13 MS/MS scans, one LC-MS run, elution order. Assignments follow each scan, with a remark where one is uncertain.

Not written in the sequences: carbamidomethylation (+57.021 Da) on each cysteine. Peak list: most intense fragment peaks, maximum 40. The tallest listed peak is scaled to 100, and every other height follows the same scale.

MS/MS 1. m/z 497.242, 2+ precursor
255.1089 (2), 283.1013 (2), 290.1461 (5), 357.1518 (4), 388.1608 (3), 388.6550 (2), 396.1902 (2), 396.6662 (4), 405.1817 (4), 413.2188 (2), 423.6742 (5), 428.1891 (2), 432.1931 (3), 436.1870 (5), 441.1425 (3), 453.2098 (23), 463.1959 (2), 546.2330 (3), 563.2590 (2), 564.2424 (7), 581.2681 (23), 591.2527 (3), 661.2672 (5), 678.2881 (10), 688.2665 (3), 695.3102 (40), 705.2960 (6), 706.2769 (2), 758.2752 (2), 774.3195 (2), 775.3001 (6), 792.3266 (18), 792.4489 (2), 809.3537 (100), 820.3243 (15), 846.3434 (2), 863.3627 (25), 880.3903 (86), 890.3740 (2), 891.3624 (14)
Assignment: IANNQYDR [confident]
Annotation:
290.1461: y2
453.2098: y3
581.2681: y4
695.3102: y5
809.3537: y6
405.1817: y6^2
880.3903: y7
413.2188: b4
436.1870: y3-NH3
563.2590: y4-H2O
564.2424: y4-NH3
678.2881: y5-NH3
792.3266: y6-NH3
396.6662: y6-NH3^2
863.3627: y7-NH3
396.1902: b4-NH3
357.1518: NNQ internal
428.1891: ANNQ internal

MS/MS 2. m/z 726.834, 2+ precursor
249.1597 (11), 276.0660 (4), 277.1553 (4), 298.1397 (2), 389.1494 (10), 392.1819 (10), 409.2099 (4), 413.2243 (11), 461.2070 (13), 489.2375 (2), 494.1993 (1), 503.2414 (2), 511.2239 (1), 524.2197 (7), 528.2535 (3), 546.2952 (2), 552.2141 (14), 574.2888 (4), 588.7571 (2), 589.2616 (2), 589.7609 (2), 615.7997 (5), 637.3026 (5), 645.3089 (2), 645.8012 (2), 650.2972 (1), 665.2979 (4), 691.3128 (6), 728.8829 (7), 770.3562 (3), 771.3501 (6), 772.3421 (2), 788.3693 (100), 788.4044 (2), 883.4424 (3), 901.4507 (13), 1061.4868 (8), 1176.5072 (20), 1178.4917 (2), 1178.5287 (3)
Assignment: YIDCIPYDHTR [confident]
Annotation:
413.2243: y3
528.2535: y4
691.3128: y5
788.3693: y6
901.4507: y7
1061.4868: y8
1176.5072: y9
588.7571: y9^2
645.3089: y10^2
277.1553: b2
392.1819: b3
552.2141: b4
665.2979: b5
589.2616: b9^2
511.2239: y4-NH3
770.3562: y6-H2O
771.3501: y6-NH3
883.4424: y7-H2O
249.1597: a2
524.2197: a4
637.3026: a5
276.0660: DC internal
389.1494: IDC internal
489.2375: IPYD internal
589.7609: b9^2 isotope

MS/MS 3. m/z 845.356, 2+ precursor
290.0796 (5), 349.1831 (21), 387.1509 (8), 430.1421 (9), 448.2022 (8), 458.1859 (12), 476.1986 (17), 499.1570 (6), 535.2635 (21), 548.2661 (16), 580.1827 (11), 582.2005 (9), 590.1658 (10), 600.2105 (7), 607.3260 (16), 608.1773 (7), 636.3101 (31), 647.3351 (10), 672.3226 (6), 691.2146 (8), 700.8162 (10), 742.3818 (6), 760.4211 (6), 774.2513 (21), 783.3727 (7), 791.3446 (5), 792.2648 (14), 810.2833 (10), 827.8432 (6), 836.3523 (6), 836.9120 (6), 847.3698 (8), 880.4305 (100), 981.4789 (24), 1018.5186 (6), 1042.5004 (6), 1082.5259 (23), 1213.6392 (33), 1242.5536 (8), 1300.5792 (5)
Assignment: ECTGCTTPFTWSSR [confident]
Annotation:
349.1831: y3
535.2635: y4
636.3101: y5
783.3727: y6
880.4305: y7
981.4789: y8
1082.5259: y9
1242.5536: y10
700.8162: y12^2
290.0796: b2
608.1773: b5
810.2833: b7
430.1421: b4-H2O
590.1658: b5-H2O
691.2146: b6-H2O
792.2648: b7-H2O
580.1827: a5
836.3523: p-H2O^2

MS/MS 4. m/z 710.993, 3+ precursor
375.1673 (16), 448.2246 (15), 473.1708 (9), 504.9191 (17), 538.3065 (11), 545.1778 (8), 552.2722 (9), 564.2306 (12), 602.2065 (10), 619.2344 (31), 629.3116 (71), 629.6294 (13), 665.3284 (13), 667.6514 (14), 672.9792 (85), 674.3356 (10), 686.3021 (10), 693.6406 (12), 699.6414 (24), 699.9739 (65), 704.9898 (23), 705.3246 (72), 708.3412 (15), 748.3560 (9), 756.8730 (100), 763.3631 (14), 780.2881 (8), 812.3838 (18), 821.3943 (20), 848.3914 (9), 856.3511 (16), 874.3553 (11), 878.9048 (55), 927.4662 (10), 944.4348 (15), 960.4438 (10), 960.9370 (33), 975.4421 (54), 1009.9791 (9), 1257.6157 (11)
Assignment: NPYDEPSAPGKPEVSDWDK [confident]
Annotation:
448.2246: y3
975.4421: y8
552.2722: y9^2
1257.6157: y11
629.3116: y11^2
708.3412: y13^2
756.8730: y14^2
821.3943: y15^2
878.9048: y16^2
960.4438: y17^2
672.9792: y18^3
375.1673: b3
619.2344: b5
874.3553: b8
748.3560: y14-NH3^2
812.3838: y15-H2O^2
473.1708: b4-NH3
602.2065: b5-NH3
856.3511: b8-H2O
704.9898: p-H2O^3
705.3246: p-NH3^3

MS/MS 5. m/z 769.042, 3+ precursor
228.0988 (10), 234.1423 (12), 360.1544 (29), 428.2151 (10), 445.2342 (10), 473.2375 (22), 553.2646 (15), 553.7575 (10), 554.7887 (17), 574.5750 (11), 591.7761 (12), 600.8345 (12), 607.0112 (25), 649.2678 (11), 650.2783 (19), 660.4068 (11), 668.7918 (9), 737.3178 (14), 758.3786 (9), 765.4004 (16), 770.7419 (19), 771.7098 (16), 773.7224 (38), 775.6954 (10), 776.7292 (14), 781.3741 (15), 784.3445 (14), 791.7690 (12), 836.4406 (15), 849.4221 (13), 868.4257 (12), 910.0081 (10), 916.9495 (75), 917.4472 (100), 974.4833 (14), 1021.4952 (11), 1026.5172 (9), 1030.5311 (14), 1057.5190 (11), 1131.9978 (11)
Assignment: SSANIPSAHTDTVTSMQLVMSK [probable]
Annotation:
234.1423: y2
836.4406: y7
868.4257: y16^2
916.9495: y17^2
360.1544: b4
473.2375: b5
591.7761: b12^2
1057.5190: y20-NH3^2
228.0988: b3-H2O
553.2646: b6-NH3
917.4472: y17^2 isotope

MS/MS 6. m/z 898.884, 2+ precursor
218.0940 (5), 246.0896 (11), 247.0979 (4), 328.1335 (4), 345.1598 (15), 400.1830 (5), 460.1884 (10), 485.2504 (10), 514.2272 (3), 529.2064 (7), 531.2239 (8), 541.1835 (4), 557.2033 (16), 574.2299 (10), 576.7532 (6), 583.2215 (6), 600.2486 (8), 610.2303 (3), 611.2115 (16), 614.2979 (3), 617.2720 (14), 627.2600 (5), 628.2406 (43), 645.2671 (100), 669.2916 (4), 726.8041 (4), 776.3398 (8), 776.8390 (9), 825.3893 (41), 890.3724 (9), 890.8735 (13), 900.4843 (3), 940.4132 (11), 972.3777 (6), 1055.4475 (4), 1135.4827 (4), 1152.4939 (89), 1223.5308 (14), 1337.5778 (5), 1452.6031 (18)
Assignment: NMVDNAPDDPNEYFR [confident]
Annotation:
485.2504: y3
614.2979: y4
825.3893: y6
940.4132: y7
1055.4475: y8
1152.4939: y9
576.7532: y9^2
1223.5308: y10
1337.5778: y11
669.2916: y11^2
1452.6031: y12
726.8041: y12^2
776.3398: y13^2
246.0896: b2
345.1598: b3
460.1884: b4
574.2299: b5
645.2671: b6
972.3777: b9
1135.4827: y9-NH3
328.1335: b3-NH3
557.2033: b5-NH3
627.2600: b6-H2O
628.2406: b6-NH3
218.0940: a2
617.2720: a6
890.3724: p-NH3^2
400.1830: VDNA internal
776.8390: y13^2 isotope
890.8735: p-NH3^2 isotope

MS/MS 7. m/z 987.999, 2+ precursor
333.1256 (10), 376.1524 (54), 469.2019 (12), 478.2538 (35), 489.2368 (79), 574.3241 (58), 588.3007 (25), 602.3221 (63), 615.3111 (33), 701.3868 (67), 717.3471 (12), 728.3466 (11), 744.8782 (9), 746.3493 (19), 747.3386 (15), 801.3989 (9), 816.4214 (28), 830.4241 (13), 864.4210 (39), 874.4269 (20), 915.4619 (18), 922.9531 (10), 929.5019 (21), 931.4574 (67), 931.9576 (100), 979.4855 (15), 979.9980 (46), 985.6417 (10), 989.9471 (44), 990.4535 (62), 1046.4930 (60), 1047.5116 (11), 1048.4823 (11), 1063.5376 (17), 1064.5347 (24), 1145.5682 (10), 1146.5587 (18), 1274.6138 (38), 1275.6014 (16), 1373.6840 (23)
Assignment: IPYDIVEVNSVMHTETK [confident]
Annotation:
478.2538: y4
615.3111: y5
746.3493: y6
1046.4930: y9
1145.5682: y10
1274.6138: y11
1373.6840: y12
801.3989: y14^2
931.4574: y16^2
489.2368: b4
602.3221: b5
701.3868: b6
830.4241: b7
929.5019: b8
864.4210: b15^2
728.3466: y6-H2O
874.4269: y15-NH3^2
922.9531: y16-NH3^2
574.3241: a5
979.4855: p-NH3^2
376.1524: PYD internal
717.3471: PYDIVE internal
931.9576: y16^2 isotope

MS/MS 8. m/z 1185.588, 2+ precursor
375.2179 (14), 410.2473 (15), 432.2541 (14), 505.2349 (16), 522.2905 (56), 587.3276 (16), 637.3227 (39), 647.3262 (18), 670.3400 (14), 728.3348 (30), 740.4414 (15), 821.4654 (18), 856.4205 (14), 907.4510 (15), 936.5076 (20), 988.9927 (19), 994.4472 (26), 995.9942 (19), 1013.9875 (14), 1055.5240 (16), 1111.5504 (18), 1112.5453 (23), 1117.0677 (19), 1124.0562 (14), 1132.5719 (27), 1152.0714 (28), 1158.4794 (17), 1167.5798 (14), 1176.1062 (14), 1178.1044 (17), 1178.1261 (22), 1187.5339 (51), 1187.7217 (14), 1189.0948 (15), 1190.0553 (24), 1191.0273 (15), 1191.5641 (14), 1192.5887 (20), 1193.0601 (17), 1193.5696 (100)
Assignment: FIHSENQHLVSQEALDFLDK [possible]; else FLHSENQHLVSQEALDFLDK [possible]
The sequence fits with Ile and with Leu.
Annotation under the best match:
375.2179: y3
522.2905: y4
637.3227: y5
1055.5240: y18^2
728.3348: b6
1112.5453: b19^2

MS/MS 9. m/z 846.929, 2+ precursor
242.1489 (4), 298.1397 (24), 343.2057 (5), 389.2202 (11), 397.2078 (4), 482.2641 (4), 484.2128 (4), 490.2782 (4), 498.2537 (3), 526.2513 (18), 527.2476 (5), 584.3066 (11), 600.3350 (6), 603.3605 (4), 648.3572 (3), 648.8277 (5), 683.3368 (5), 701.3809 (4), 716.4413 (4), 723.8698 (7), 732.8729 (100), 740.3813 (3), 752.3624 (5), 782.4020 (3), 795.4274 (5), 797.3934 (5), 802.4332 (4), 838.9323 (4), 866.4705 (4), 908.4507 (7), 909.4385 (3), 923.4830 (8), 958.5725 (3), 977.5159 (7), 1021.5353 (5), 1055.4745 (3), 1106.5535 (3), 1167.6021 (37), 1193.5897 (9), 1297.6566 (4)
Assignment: VEPAEPFGAEALTFSK [confident]
Annotation:
482.2641: y4
795.4274: y7
866.4705: y8
923.4830: y9
1167.6021: y11
584.3066: y11^2
648.8277: y12^2
732.8729: y14^2
797.3934: y15^2
397.2078: b4
526.2513: b5
723.8698: y14-H2O^2
752.3624: b7-H2O
1193.5897: b12-H2O
498.2537: a5
298.1397: EPA internal

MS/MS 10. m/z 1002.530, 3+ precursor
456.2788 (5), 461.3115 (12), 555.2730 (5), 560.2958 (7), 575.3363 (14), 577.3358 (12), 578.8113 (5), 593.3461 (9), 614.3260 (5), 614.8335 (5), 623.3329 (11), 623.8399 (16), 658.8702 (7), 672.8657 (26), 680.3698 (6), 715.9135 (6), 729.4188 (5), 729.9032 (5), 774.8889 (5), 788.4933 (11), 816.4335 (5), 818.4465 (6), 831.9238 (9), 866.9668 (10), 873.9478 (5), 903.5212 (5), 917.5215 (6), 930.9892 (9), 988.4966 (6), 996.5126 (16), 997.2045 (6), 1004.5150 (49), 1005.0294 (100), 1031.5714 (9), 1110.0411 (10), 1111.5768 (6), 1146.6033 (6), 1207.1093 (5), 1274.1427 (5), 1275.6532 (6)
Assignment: EVVKHPQVEQAVLCEIDQDVIDVSKK [confident]
Annotation:
461.3115: y4
788.4933: y7
903.5212: y8
1031.5714: y9
1146.6033: y10
774.8889: y13^2
1207.1093: y21^2
1275.6532: y22^2
456.2788: b4
593.3461: b5
818.4465: b7
917.5215: b8
623.3329: b11^2
672.8657: b12^2
729.4188: b13^2
873.9478: b15^2
575.3363: b5-H2O
578.8113: b10-H2O^2
614.3260: b11-H2O^2
996.5126: p-H2O^3
614.8335: b11-H2O^2 isotope
623.8399: b11^2 isotope

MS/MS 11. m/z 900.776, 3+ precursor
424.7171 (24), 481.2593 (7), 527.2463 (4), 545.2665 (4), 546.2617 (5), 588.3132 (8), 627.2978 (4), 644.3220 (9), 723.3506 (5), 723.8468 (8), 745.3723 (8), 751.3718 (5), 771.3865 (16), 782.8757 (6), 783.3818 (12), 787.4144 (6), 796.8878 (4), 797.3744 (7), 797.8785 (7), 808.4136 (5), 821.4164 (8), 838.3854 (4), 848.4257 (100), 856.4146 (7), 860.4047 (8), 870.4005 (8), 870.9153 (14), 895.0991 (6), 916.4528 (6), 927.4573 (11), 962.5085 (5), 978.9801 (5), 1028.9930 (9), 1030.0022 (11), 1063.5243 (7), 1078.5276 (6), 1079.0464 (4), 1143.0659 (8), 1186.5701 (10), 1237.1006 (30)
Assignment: NLTSEVTENDVKDFFLPYGNIER [confident]
Annotation:
588.3132: y5
751.3718: y6
848.4257: y7
424.7171: y7^2
481.2593: y8^2
1028.9930: y17^2
1078.5276: y18^2
1143.0659: y19^2
1186.5701: y20^2
1237.1006: y21^2
545.2665: b5
644.3220: b6
745.3723: b7
723.3506: b13^2
796.8878: b14^2
870.4005: b15^2
527.2463: b5-H2O
627.2978: b6-NH3
856.4146: b8-H2O
895.0991: p-NH3^3
723.8468: b13^2 isotope

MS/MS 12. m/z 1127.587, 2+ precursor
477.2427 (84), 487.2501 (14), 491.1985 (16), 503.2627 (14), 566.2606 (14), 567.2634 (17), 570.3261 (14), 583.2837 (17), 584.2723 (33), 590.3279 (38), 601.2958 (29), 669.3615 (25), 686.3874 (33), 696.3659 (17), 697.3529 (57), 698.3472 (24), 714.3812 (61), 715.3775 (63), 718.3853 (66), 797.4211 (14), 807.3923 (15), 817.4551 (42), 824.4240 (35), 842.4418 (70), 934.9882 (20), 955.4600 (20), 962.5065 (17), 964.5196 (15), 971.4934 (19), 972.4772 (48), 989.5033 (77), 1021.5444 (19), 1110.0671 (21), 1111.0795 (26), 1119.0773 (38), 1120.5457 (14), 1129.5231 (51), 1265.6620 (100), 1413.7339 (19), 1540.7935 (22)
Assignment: TNGITNLQFPFGFVQLSTNR [confident]
Annotation:
477.2427: y4
590.3279: y5
718.3853: y6
817.4551: y7
964.5196: y8
1021.5444: y9
1265.6620: y11
1540.7935: y13
934.9882: y16^2
487.2501: b5
601.2958: b6
714.3812: b7
842.4418: b8
989.5033: b9
583.2837: b6-H2O
584.2723: b6-NH3
696.3659: b7-H2O
697.3529: b7-NH3
824.4240: b8-H2O
971.4934: b9-H2O
972.4772: b9-NH3
686.3874: a7
1119.0773: p-NH3^2
503.2627: NLQF internal

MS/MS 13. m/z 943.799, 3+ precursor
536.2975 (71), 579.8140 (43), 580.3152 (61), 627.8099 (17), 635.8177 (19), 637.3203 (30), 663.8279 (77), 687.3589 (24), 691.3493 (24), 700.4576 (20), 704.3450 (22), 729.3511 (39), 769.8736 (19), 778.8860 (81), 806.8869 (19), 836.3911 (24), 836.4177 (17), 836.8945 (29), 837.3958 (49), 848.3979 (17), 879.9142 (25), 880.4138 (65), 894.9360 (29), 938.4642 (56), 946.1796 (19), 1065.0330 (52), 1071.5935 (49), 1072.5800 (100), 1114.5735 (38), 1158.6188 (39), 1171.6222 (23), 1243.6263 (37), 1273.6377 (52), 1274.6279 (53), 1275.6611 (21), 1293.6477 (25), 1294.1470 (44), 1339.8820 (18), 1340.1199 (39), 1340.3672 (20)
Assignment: NETGGTVLHFAAAGMVDSPNCVDILIK [probable]
Annotation:
700.4576: y6
1071.5935: y9
536.2975: y9^2
1158.6188: y10
579.8140: y10^2
1273.6377: y11
637.3203: y11^2
1293.6477: y25^2
663.8279: b14^2
729.3511: b15^2
778.8860: b16^2
836.3911: b17^2
879.9142: b18^2
769.8736: b16-H2O^2
580.3152: y10^2 isotope
836.8945: b17^2 isotope
837.3958: b17^2 2nd isotope
1294.1470: y25^2 isotope

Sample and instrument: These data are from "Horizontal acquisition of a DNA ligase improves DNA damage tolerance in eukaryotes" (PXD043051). The specimen is from Adineta vaga. Conditions of this sample: material: whole animal soluble protein extract. Proteins were subjected to digestion with trypsin. Which instrument? timsTOF Pro.